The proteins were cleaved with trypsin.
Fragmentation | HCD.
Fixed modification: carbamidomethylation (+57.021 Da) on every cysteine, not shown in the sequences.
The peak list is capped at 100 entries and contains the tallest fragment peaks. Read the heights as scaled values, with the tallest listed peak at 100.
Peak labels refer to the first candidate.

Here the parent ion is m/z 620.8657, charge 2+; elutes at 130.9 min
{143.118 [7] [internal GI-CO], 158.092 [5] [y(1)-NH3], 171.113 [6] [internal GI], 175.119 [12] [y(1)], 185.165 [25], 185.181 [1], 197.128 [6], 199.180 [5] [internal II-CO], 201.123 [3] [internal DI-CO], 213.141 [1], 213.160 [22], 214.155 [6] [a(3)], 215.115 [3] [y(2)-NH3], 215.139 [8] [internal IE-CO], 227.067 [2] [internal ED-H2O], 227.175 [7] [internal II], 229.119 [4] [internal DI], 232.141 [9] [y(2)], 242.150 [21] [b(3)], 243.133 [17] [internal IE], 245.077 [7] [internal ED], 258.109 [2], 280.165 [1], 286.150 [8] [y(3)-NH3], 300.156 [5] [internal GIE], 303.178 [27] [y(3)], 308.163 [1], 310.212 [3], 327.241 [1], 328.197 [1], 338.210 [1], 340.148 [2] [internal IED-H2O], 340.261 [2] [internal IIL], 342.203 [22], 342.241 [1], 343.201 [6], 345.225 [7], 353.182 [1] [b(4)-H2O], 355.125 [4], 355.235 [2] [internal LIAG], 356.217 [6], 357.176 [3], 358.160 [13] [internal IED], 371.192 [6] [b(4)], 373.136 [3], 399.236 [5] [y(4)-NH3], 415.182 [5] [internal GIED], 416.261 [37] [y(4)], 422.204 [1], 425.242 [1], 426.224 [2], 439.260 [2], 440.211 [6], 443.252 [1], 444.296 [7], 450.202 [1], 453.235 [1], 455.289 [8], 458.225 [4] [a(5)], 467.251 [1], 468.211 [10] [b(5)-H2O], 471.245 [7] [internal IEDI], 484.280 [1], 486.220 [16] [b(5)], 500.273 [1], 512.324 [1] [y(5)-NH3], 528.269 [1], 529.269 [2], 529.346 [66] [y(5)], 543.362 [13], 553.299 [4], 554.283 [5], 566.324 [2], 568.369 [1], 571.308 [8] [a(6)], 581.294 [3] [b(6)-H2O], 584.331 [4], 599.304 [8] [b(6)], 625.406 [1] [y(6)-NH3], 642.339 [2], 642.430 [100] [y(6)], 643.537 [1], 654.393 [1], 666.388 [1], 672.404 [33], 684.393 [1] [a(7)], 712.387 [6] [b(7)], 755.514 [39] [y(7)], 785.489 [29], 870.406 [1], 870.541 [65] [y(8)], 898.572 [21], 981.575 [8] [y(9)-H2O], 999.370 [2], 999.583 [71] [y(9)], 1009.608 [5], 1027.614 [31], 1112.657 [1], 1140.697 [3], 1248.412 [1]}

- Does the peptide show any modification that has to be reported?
  Modifications to report: none.

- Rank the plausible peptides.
  AGIEDIILIAGR
Certainty: 99%
Apparently also in the isolation window: VLELIEVVGLR, 2+, precursor 620.39. Ions: b(2) 213.160, b(3) 342.203, y(3) 345.225, y(4) 444.296, b(4) 455.289, y(5) 543.362, b(5) 568.369, y(6) 672.404, y(7) 785.489, y(8) 898.572, y(9) 1027.614, y(10) 1140.697